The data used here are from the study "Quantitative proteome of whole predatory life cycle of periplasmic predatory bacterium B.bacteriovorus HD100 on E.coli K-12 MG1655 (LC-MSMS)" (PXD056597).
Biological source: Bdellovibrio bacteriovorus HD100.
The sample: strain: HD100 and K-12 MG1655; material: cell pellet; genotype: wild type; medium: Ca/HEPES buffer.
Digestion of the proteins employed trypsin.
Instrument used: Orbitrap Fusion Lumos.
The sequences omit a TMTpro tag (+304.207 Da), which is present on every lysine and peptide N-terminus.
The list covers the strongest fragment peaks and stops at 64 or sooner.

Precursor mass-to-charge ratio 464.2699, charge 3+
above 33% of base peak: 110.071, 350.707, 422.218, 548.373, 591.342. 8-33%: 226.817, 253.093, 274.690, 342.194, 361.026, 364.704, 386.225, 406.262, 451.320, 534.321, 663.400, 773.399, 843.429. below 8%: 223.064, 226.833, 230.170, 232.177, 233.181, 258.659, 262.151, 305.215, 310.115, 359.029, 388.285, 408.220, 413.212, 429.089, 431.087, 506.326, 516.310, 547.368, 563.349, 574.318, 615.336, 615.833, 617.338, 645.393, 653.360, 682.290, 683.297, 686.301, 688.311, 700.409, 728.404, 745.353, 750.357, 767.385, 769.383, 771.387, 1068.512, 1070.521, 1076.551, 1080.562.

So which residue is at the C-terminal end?
K, that is, lysine.

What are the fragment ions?
imm. H 110.071, int(HD) 253.093, y2++ 274.690, tag ion 305.215, int(GHD) 310.115, b4++ 364.704, b1+ 406.262, b5-H2O++ 413.212, b5++ 422.218, y1+ 451.320, a2+ 506.326, b2-H2O+ 516.310, b2+ 534.321, y2+ 548.373, a3+ 563.349, b3-NH3+ 574.318, b3+ 591.342, y3-H2O+ 645.393, y3+ 663.400, a4+ 700.409, b4+ 728.404, b5+ 843.429

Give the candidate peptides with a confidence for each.
TQGHDPK [very strong]